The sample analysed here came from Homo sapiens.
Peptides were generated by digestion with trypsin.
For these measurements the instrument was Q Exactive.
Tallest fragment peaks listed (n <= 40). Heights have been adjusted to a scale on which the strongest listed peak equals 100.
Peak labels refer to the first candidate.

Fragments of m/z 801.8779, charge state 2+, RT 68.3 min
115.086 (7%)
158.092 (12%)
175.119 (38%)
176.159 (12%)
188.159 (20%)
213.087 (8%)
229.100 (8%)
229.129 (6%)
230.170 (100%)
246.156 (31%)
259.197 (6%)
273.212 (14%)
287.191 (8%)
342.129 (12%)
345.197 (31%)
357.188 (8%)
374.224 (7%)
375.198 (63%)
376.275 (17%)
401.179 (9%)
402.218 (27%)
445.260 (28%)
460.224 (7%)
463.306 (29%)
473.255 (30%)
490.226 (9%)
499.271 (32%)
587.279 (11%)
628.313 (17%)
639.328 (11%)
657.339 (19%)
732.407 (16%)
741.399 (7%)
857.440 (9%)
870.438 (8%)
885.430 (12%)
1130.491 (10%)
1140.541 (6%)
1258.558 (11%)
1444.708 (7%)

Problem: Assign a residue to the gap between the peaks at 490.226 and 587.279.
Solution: It works out to 97.053, which fits proline (P) (residue mass 97.053).

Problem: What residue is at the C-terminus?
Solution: It is arginine (R).

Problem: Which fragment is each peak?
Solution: 230.17 intact tag; 375.20 y3; 175.12 y1; 345.20 b1; 246.16 y2; 473.26 b3; 445.26 a3; 402.22 b2; 657.34 b5; 342.13 int. PN[Deamidated]E; 885.43 b7; 158.09 y1-17; 587.28 y5; 639.33 b5-18; 1258.56 y12; 1130.49 y10; 857.44 a7; 490.23 y4; 357.19 y3-18; 213.09 int. PN[Deamidated]; 229.10 int. PM; 374.22 a2; 229.13 y2-17

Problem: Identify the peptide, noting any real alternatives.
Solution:
- [TMT6plex]-DGAPSPMMPN[Deamidated]EAR [0.99]

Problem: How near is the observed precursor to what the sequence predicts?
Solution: Theory gives m/z 801.8763; the error is then +2.0 ppm.